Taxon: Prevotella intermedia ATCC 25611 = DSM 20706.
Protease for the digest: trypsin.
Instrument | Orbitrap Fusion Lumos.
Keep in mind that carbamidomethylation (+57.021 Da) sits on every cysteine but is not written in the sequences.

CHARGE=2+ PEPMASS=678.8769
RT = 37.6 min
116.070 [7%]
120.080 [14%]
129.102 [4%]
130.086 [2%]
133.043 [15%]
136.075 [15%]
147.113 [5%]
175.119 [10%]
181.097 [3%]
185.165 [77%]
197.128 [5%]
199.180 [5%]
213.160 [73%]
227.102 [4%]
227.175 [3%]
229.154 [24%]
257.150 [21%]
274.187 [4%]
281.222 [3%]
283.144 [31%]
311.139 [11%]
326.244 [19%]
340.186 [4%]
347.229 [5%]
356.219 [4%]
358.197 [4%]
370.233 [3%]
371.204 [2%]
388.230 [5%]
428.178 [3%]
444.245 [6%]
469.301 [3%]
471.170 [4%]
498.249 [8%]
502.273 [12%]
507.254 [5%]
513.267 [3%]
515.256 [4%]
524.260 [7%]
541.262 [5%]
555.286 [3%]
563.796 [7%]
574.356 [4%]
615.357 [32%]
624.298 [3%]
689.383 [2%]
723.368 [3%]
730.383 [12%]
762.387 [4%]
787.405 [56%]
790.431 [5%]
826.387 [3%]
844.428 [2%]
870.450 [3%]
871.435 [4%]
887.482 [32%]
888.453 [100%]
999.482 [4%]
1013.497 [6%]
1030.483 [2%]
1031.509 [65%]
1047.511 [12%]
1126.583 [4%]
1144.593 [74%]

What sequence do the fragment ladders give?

The precursor ion at m/z 678.8769 carries charge 2+, so its neutral mass is 1355.739 Da.

y series, reading in from the C-terminus, initial value water plus a proton (19.018):
y1 175.119: +156.101 = R
y2 274.187: +99.068 = V
y3 388.230: +114.043 = N
y4 502.273: +114.043 = N
y5 615.357: +113.084 = L/I
y6 730.383: +115.026 = D
y7 787.405: +57.022 = G
y8 888.453: +101.048 = T
y9 1031.509: +143.056 = E(+14.02)
y10 1144.593: +113.084 = L/I
From the last y ion up to MH+: 212.15 = a gap that fits L/I + V (order open)

The b-ion series, read from the N-terminus, with a start of 1.007 (one proton):
b2 213.160: +212.153 = a gap that fits L/I + V (order open)
b3 326.244: +113.084 = L/I
b4 469.301: +143.057 = E(+14.02)

What the steps support is [gap 212.153]LE(+14.02)TGDLNNVR; they leave the rest open. Any L could be I.

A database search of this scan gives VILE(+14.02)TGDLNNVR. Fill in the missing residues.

- VI: calculated 212.152, observed 212.153
Whole peptide: calculated 1355.741 Da, measured 1355.739.

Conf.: 90%
Identified fragments: y1 = 175.119, a2 = 185.165, int. IL-CO = 199.180, b2 = 213.160, int. IL = 227.175, int. LE(+14.02)-CO = 229.154, int. LE(+14.02) = 257.150, y2 = 274.187, b3 = 326.244, int. LE(+14.02)T-H2O = 340.186, int. LE(+14.02)T = 358.197, int. ILE(+14.02) = 370.233, y3-NH3 = 371.204, y3 = 388.230, b4 = 469.301, y4 = 502.273, y9-H2O(2+) = 507.254, y10-H2O(2+) = 563.796, y5 = 615.357, y6 = 730.383, y7 = 787.405, y8-H2O = 870.450, y8 = 888.453, y9-H2O = 1013.497, y9 = 1031.509, y10-H2O = 1126.583, y10 = 1144.593